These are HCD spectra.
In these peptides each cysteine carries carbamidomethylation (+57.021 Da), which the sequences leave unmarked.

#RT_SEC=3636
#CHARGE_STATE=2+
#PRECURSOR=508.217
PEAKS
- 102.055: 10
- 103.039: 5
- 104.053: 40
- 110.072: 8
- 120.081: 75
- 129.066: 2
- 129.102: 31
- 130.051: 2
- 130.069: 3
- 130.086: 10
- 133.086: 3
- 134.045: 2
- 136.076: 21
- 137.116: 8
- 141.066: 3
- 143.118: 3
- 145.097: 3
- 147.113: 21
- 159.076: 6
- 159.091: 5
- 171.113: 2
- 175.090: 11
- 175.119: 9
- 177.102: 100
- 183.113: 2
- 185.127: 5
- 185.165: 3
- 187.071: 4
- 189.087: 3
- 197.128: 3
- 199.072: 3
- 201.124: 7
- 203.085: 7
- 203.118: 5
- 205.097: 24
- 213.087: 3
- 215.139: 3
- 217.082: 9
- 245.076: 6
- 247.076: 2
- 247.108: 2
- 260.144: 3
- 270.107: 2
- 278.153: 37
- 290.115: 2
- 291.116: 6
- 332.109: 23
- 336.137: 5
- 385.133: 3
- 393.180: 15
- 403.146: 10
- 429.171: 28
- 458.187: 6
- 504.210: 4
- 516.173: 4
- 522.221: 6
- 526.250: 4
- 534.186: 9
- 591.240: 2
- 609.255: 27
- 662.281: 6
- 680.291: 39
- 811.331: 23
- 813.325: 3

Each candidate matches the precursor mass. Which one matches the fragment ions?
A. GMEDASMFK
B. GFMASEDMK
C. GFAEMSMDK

B

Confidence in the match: 0.99
Interpreted peaks:
| m/z | ion |
|---|---|
| 102.055 | imm(E) |
| 104.053 | imm(M) |
| 120.081 | imm(F) |
| 129.102 | y1-H2O |
| 130.086 | y1-NH3 |
| 141.066 | internal-AS-H2O |
| 147.113 | y1 |
| 159.076 | internal-AS |
| 175.090 | internal-MA-CO |
| 177.102 | a2 |
| 189.087 | internal-SE-CO |
| 199.072 | internal-SE-H2O |
| 203.085 | internal-MA |
| 205.097 | b2 |
| 217.082 | internal-SE |
| 245.076 | internal-ED |
| 247.076 | internal-DM |
| 260.144 | y2-H2O |
| 278.153 | y2 |
| 290.115 | internal-MAS |
| 332.109 | internal-SED |
| 336.137 | b3 |
| 393.180 | y3 |
| 403.146 | internal-ASED |
| 504.210 | y4-H2O |
| 522.221 | y4 |
| 591.240 | y5-H2O |
| 609.255 | y5 |
| 662.281 | y6-H2O |
| 680.291 | y6 |
| 811.331 | y7 |